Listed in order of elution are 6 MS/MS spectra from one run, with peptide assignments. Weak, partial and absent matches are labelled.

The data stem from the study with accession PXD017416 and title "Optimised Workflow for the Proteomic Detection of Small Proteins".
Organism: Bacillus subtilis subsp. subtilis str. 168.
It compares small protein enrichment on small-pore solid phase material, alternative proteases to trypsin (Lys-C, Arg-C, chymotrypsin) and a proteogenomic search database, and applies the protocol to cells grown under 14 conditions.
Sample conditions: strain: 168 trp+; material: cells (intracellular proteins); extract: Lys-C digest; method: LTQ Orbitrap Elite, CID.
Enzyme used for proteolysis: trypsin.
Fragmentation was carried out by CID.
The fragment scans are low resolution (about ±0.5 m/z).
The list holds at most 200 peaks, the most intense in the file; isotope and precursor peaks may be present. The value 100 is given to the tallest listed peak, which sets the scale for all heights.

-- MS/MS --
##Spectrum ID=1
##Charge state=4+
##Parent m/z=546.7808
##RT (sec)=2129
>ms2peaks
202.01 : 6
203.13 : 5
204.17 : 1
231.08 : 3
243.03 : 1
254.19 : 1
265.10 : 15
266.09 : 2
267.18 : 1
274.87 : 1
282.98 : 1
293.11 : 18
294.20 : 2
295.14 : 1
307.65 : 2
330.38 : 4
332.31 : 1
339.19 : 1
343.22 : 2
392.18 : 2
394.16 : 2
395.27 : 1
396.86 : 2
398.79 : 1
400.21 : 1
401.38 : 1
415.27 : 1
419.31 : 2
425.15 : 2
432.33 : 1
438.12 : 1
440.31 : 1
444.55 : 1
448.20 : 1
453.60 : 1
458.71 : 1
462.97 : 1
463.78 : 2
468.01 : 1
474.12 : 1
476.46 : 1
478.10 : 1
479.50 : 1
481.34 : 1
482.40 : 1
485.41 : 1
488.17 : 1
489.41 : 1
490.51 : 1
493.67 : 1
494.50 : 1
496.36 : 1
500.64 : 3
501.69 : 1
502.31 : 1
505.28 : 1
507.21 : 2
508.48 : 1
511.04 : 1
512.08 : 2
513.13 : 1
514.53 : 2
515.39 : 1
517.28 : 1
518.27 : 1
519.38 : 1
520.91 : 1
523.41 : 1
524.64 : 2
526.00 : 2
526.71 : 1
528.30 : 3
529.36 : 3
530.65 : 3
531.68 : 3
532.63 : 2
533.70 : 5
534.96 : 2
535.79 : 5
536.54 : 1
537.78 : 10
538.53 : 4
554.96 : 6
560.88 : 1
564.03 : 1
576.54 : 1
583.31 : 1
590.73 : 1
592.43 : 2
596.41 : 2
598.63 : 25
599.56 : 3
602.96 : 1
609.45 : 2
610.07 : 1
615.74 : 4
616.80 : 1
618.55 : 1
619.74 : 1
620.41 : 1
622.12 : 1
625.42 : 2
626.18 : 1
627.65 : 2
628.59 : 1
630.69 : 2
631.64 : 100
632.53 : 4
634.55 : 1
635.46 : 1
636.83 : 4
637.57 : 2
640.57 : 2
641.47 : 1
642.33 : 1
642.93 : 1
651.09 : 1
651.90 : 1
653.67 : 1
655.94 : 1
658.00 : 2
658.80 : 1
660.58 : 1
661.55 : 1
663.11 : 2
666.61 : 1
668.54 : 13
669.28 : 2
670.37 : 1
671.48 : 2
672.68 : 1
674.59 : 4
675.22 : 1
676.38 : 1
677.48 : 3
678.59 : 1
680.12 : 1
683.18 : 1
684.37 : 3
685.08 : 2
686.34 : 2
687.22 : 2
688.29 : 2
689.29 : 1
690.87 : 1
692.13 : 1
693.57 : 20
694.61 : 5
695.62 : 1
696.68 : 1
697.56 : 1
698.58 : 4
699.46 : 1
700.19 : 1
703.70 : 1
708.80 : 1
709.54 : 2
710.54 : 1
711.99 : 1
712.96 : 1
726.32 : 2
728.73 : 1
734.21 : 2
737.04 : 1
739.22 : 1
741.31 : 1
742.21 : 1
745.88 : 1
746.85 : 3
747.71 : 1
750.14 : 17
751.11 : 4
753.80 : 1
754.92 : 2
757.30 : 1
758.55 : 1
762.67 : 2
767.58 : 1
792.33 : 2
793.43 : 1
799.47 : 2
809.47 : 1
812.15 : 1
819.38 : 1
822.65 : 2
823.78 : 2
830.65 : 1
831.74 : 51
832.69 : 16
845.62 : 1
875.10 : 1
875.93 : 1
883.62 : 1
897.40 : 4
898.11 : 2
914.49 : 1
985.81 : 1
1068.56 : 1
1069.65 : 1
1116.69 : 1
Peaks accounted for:
265.10: a2
293.11: b2
392.18: b3
598.63: y14+++
631.64: y15+++ or b10-H2O++
636.83: y10++
640.57: b10++
677.48: y5
678.59: y5 isotope
693.57: y11++
750.14: y12++
831.74: y13++
Assignment: YEVMYIIRPNIDEE[+57.0215]SKK (prob. 0.25); else YEVMYIIRPNIDE[+57.0215]ESKK (prob. 0.25); else YEVMYIIRPNIDEESK[+57.0215]K (prob. 0.20); else other (prob. 0.30)
The peaks do not settle the modification site.
Neutral mass: 2183.094 Da

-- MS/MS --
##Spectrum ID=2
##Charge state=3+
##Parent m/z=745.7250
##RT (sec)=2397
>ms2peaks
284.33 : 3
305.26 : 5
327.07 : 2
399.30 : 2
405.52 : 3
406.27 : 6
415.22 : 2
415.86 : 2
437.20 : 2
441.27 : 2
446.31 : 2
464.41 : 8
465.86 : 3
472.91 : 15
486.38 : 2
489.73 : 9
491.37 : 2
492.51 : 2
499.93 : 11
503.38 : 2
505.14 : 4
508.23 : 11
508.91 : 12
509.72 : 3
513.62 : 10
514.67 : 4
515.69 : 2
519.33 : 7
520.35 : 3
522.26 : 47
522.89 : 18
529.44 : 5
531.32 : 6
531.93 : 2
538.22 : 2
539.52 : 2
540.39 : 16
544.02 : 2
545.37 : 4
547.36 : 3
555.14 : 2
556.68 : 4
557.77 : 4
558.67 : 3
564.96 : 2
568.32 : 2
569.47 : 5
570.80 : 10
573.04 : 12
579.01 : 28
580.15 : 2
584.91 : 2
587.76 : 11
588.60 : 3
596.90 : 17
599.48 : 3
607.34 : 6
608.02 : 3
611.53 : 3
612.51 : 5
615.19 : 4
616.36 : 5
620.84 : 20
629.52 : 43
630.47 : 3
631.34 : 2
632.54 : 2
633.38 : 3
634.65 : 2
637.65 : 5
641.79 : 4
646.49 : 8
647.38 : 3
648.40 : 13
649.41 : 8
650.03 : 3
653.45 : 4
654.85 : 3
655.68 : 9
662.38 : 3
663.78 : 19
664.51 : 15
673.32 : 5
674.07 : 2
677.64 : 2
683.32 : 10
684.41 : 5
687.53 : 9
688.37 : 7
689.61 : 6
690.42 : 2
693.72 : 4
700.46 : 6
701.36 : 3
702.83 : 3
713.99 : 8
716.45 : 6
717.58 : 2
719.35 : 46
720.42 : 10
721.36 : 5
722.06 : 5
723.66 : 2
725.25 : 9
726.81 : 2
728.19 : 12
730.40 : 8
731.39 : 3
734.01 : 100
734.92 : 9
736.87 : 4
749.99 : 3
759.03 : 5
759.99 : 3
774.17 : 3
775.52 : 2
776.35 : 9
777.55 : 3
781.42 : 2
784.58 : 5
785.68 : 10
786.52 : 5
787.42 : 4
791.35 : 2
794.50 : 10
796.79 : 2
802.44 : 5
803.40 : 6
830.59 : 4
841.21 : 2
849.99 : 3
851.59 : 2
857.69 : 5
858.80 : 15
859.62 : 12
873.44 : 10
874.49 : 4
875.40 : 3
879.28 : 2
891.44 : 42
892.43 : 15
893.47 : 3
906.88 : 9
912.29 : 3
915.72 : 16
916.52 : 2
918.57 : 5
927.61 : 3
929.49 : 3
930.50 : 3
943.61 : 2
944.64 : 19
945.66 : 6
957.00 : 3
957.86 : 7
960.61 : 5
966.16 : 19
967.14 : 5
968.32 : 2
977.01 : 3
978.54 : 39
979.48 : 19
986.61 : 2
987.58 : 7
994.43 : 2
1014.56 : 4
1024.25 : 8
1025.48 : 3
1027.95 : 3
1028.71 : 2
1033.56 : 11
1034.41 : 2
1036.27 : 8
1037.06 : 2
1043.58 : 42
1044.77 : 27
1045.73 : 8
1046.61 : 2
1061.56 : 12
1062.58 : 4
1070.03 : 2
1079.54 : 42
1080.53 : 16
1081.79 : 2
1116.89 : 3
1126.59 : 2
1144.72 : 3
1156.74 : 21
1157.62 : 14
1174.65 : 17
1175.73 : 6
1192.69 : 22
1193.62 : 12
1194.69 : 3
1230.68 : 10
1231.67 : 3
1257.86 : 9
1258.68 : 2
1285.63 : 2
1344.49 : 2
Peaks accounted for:
284.33: b3
305.26: y3
406.27: y4
472.91: b8++
489.73: y10++
519.33: y5
520.35: y5 isotope
522.26: b9++
540.39: y11++
569.47: b5
579.01: b10++
596.90: y12++
629.52: b11++
648.40: y6
716.45: b6
717.58: b6 isotope
719.35: y7
720.42: y7 isotope
776.35: y8
785.68: b15-H2O++
794.50: b15++
830.59: b7
873.44: y9-H2O
891.44: y9
892.43: y9 isotope
915.72: b17++
944.64: b8
945.66: b8 isotope
966.16: b18++
978.54: y10
979.48: y10 isotope
1024.25: y19-H2O++
1043.58: b9
1044.77: b9 isotope
1061.56: y11-H2O
1079.54: y11
1080.53: y11 isotope
1156.74: b10
1157.62: b10 isotope
1174.65: y12-H2O
1175.73: y12-H2O isotope
1192.69: y12
1193.62: y12 isotope
1257.86: b11
1258.68: b11 isotope
Assignment: AVIERFNNVLTSN[+0.9840]GAEITGTK (prob. 0.98)
Neutral mass: 2234.153 Da

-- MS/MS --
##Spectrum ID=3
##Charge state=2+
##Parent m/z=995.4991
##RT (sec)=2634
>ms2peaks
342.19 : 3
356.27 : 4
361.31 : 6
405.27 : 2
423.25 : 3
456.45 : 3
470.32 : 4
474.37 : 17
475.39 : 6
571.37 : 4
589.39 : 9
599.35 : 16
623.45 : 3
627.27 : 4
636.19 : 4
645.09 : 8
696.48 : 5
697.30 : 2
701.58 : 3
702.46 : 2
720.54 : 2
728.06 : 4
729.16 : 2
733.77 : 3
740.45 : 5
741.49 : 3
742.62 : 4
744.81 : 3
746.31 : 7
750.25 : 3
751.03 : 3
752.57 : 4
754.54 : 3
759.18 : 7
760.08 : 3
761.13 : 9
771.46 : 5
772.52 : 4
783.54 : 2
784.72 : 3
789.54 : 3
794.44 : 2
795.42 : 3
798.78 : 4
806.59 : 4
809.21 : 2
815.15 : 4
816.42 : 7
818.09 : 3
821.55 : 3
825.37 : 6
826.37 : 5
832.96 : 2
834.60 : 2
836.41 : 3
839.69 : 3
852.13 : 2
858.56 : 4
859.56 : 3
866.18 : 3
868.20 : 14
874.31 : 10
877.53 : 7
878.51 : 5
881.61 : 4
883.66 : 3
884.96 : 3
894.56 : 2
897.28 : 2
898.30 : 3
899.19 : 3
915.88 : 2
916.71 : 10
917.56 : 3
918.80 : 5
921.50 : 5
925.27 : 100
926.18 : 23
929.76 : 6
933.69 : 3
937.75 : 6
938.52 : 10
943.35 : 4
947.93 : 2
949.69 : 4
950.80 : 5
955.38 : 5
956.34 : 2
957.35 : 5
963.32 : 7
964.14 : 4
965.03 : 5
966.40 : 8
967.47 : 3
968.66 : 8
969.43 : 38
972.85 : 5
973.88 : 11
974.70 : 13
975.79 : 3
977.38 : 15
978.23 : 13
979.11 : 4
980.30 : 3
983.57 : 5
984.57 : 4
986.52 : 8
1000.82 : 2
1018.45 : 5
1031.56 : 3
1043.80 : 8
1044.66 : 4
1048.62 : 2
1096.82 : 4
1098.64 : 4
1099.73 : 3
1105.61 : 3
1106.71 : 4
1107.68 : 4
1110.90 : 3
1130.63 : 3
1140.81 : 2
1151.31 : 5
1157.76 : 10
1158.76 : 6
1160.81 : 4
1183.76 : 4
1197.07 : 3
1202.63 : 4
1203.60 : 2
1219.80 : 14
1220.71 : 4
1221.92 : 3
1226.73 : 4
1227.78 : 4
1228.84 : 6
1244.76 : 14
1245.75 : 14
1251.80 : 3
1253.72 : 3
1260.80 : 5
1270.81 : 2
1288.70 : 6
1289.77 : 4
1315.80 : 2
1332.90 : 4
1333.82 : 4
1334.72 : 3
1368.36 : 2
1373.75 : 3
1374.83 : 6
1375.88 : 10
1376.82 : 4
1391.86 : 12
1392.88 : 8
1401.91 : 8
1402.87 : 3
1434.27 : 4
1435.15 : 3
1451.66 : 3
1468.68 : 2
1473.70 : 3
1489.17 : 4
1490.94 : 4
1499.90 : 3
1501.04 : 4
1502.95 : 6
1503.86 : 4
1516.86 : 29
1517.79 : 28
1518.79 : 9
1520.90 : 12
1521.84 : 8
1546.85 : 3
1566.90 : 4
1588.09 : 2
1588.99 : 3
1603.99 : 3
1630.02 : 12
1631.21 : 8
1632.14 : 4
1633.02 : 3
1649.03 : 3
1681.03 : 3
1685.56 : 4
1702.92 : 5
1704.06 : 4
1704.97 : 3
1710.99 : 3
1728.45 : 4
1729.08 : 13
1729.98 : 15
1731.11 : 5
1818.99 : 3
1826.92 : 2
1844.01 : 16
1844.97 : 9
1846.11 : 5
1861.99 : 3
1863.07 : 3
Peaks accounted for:
342.19: b3
361.31: y3
470.32: b4
474.37: y4
475.39: y4 isotope
589.39: y5
599.35: b5
645.09: b11++
761.13: y13++
816.42: b7-NH3
858.56: y7
859.56: y7 isotope
925.27: y16++
986.52: precursor-H2O++
1043.80: y9
1044.66: y9 isotope
1157.76: y10
1158.76: y10 isotope
1226.73: y11-H2O
1244.76: y11
1245.75: y11 isotope
1288.70: b11
1289.77: b11 isotope
1374.83: y12-NH3
1391.86: y12
1392.88: y12 isotope
1516.86: b13
1517.79: b13 isotope
1520.90: y13
1521.84: y13 isotope
1630.02: b14
1631.21: b14 isotope
1649.03: y14
1710.99: b15-H2O
1729.08: b15
1729.98: b15 isotope
1844.01: b16
1844.97: b16 isotope
Assignment: [+26.0157]-DSLQEFSNANRLDLVDK (prob. 0.85); else other (prob. 0.15)
Neutral mass: 1988.984 Da

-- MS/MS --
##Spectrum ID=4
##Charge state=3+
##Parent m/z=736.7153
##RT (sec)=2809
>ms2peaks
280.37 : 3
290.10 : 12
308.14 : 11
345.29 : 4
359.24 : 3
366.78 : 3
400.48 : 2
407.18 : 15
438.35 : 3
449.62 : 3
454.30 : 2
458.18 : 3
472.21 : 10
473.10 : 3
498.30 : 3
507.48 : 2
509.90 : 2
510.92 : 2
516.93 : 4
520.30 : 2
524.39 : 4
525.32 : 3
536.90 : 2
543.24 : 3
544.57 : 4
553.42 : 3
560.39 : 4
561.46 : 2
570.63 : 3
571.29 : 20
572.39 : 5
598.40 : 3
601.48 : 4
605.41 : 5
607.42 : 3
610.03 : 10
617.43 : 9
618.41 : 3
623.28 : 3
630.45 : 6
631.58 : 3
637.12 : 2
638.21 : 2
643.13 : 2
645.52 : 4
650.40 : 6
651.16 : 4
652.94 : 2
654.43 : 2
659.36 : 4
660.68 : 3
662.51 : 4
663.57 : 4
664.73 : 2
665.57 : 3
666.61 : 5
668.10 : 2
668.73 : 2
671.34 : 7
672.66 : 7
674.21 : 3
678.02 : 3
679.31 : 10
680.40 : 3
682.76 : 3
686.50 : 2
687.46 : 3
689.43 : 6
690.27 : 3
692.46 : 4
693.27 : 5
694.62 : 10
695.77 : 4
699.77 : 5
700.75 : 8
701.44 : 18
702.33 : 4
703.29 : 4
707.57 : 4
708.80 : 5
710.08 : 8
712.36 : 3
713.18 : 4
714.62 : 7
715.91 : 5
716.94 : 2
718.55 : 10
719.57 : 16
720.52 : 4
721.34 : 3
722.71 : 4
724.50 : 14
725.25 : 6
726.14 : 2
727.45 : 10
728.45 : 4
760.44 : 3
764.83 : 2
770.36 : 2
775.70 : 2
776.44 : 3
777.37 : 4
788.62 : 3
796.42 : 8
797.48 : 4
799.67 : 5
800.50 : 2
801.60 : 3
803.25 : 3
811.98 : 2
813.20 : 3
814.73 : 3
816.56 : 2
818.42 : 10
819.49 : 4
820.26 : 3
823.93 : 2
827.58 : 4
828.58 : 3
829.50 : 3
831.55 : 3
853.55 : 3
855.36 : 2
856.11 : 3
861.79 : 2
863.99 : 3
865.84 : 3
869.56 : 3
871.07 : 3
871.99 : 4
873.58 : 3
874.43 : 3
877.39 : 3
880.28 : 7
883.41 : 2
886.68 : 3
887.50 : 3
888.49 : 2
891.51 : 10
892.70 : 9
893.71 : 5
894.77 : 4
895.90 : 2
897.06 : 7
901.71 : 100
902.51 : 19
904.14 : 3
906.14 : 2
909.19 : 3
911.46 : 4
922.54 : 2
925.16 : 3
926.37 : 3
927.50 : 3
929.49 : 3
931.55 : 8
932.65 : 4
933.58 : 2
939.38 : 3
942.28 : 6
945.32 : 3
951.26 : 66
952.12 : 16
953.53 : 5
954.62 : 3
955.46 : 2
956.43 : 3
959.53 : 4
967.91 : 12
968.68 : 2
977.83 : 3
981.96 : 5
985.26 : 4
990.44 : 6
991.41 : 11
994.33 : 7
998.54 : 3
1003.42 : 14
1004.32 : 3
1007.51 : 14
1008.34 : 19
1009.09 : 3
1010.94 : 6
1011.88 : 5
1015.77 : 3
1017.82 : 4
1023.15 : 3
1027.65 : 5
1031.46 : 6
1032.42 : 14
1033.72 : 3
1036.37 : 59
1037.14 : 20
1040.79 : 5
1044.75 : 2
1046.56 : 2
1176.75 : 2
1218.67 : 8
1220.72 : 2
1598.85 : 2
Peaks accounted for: no ion series assigned
Assignment: no confident match
Neutral mass: 2207.124 Da

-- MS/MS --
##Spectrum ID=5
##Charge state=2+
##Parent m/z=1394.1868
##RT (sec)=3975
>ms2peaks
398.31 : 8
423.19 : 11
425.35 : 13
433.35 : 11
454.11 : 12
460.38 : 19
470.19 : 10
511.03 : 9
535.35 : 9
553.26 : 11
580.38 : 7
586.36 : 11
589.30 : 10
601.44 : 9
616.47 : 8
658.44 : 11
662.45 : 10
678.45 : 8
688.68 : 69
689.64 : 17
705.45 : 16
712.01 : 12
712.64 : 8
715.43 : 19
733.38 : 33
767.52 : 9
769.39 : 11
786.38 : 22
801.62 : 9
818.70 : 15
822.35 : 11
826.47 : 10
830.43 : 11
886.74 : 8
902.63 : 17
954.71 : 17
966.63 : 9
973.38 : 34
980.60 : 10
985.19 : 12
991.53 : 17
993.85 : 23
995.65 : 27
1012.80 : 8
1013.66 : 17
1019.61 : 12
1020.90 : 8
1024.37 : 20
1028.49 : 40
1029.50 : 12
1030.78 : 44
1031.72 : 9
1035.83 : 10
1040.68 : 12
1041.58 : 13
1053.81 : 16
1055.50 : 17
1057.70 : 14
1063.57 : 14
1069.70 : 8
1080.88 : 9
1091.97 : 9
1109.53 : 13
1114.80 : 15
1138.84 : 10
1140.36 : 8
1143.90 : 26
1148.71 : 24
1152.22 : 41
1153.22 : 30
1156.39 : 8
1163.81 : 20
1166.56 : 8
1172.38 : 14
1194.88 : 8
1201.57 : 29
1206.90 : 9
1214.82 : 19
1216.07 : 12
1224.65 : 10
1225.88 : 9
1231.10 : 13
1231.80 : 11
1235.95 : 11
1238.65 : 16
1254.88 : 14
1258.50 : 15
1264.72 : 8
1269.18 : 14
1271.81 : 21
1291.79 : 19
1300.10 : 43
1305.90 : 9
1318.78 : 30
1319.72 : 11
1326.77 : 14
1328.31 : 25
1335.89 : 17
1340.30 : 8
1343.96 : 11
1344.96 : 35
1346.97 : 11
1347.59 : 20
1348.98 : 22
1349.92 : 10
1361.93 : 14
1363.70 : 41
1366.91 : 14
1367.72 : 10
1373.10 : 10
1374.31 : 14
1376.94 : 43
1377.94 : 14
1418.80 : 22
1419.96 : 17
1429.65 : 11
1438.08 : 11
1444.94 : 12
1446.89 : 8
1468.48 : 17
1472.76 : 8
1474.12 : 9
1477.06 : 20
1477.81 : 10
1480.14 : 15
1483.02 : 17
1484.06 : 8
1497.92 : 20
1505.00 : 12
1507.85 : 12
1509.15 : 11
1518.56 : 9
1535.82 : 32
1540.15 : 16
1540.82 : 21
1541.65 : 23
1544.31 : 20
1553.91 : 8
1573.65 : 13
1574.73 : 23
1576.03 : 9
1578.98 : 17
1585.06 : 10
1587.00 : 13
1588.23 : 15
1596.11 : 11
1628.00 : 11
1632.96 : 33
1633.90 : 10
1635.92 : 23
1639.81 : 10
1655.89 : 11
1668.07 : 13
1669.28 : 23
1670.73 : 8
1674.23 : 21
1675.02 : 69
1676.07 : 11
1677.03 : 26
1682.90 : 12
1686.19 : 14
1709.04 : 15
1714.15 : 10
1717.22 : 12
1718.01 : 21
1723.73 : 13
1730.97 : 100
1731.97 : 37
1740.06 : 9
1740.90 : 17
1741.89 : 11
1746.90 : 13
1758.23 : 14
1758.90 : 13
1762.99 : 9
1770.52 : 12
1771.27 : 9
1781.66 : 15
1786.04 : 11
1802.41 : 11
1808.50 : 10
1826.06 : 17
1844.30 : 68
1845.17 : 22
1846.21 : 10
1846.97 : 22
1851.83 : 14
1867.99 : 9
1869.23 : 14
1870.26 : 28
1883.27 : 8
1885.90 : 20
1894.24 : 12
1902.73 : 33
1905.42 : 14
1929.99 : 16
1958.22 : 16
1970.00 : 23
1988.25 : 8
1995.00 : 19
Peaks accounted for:
460.38: y4
589.30: y5
662.45: b7
688.68: y6
689.64: y6 isotope
705.45: a8
715.43: b8-H2O
733.38: b8
801.62: y7
830.43: b9
902.63: y8
1012.80: y9-H2O
1028.49: y19++
1030.78: y9
1031.72: y9 isotope
1040.68: b11-NH3
1057.70: b11
1114.80: b12
1143.90: y10
1214.82: y11
1343.96: y12
1344.96: y26++
1444.94: b15
1472.76: y13
1587.00: y14
1674.23: y15
1730.97: y16
1731.97: y16 isotope
1740.06: b18-H2O
1740.90: b18-NH3
1741.89: b18-NH3 isotope
1844.30: y17
1845.17: y17 isotope
1867.99: b19-H2O
1885.90: b19
1958.22: y18
1970.00: b20-NH3
Assignment: VGDEGGFAPNLGSNEEALQTIVEAIEK (prob. 0.99)
Neutral mass: 2786.359 Da

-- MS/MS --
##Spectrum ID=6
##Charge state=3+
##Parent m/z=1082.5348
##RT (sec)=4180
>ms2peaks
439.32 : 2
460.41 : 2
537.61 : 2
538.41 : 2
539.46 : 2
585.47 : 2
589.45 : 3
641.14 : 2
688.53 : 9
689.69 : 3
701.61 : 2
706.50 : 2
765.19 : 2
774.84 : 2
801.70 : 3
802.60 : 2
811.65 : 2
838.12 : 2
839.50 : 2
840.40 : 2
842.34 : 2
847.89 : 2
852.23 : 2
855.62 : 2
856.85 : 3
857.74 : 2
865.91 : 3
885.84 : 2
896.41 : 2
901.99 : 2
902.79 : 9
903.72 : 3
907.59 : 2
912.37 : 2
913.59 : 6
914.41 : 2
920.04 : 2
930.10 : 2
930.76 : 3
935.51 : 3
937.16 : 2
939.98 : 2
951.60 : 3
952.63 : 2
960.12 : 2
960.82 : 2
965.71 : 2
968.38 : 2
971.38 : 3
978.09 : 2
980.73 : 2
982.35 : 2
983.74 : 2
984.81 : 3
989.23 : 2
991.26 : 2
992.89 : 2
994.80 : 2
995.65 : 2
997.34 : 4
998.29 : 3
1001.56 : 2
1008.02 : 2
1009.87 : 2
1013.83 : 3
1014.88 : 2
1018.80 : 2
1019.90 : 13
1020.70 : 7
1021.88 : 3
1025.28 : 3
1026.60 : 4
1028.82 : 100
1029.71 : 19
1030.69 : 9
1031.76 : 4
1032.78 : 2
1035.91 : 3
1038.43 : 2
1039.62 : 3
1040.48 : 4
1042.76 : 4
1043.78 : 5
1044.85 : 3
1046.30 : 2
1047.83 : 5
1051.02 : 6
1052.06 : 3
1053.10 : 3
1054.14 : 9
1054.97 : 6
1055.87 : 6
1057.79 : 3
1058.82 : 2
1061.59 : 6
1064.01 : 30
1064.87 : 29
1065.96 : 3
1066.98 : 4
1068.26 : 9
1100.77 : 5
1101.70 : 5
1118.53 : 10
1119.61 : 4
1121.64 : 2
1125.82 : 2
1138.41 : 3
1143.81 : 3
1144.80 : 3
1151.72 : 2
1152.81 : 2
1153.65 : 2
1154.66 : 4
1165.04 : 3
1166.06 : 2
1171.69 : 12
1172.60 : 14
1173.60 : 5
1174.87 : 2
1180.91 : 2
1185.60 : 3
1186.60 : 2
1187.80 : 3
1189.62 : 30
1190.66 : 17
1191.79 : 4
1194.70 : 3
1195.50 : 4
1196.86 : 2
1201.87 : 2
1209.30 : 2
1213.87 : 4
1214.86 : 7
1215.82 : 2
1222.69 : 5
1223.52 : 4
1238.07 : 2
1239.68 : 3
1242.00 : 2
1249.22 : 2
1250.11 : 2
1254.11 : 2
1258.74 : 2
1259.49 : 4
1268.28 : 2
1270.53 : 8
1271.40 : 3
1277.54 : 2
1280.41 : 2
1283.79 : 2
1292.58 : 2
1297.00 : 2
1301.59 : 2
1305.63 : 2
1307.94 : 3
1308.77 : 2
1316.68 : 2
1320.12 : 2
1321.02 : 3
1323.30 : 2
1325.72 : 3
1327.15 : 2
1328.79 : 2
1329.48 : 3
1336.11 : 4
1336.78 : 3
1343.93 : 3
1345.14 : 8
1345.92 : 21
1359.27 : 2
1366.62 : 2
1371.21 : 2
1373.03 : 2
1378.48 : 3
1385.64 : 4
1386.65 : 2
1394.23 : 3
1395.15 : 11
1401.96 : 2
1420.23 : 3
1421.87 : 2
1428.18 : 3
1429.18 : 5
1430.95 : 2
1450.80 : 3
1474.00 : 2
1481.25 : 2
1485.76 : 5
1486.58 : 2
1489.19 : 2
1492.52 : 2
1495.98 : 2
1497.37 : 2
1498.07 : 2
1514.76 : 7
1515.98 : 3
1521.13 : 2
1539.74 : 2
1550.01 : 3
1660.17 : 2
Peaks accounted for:
589.45: y5
688.53: y6
689.69: y6 isotope
801.70: y7
802.60: y7 isotope
902.79: y8
903.72: y8 isotope
1019.90: y19-H2O++
1028.82: y19++
1064.01: y20++
1118.53: b12
1119.61: b12 isotope
1143.81: y10
1144.80: y10 isotope
1171.69: b13-H2O
1189.62: b13
1190.66: b13 isotope
1214.86: y11
1215.82: y11 isotope
1343.93: y12
1345.14: y26++
1395.15: y27++
1514.76: b16
Assignment: GLNTAVGDEGGFAPN[+0.9840]LGSNEEALQTIVEAIEK as its M+1 isotope (prob. 0.55); else GLNTAVGDEGGFAPN[+0.9840]LGSN[+0.9840]EEALQTIVEAIEK (prob. 0.25); else other (prob. 0.20)
The extra dalton could be deamidation or an isotope peak.
Neutral mass: 3244.583 Da (M+1 peak)